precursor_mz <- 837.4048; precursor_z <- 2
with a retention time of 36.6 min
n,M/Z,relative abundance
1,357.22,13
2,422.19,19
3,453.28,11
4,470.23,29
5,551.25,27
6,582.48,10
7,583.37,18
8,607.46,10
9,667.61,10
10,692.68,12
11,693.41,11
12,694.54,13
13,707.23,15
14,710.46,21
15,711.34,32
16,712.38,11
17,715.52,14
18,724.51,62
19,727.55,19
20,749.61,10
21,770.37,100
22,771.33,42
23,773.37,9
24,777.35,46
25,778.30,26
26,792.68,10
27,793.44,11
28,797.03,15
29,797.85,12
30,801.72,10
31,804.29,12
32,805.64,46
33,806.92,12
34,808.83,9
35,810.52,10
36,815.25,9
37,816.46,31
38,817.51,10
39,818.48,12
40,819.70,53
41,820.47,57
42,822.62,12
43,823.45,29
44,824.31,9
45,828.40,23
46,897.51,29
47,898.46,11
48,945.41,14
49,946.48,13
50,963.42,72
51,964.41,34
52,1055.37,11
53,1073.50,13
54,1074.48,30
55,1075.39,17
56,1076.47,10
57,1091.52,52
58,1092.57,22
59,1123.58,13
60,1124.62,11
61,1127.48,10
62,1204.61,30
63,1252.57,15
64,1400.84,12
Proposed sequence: LINELQEGPEEM(ox)QK, confident
Theoretical neutral mass: 1672.7978 Da
Precursor mass error: -1.6 ppm
Explained intensity: 51%
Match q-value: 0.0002
Protein match: Elongation factor 2 (fusA, A0A558GC71)
Protein positions: 153-166
Residues the ladder does not order: N3-E4, E7-G8, P9-E10, M12-K14
Fragment assignments:
422.19  y3 +M(ox)QK
551.25  y4 +E
777.35  y6 +PE
963.42  y8 +EG
1091.52  y9 +Q
1204.61  y10 +L
724.51  y12++ +NE
470.23  b4
583.37  b5 +L
711.34  b6 +Q
897.51  b8 +EG
1123.58  b10 +PE
1252.57  b11 +E
945.41  y8-H2O
1073.50  y9-H2O
1074.48  y9-NH3
453.28  b4-NH3
693.41  b6-H2O
823.45  b7-NH3
828.40  precursor-H2O++
712.38  b6 iso1
778.30  y6 iso1
824.31  b7-NH3 iso1
898.46  b8 iso1
964.41  y8 iso1
1075.39  y9-NH3 iso1
1092.57  y9 iso1
1124.62  b10 iso1

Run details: Taxonomy: Haloferax volcanii. Cells lysed by sonication; cytosolic and membrane fractions separated by ultracentrifugation; 20 µg protein by 1D SDS-PAGE, 10 gel slices, in-gel trypsin digestion; C18 nano-LC (EASY-nLC II), 86 min gradient, LTQ Orbitrap Velos Pro, label-free. Conditions of this sample: strain: H66; genotype: wild type; material: cells; extract: cytosolic fraction; medium: Hv-Ca medium with uracil; time: exponential phase (OD650 0.6-0.74). Peptides were produced with trypsin as the protease. The fragmentation method was CID, and the measurements were made on LTQ Orbitrap Velos. Fragments were measured at unit resolution, so match them within 0.5 m/z.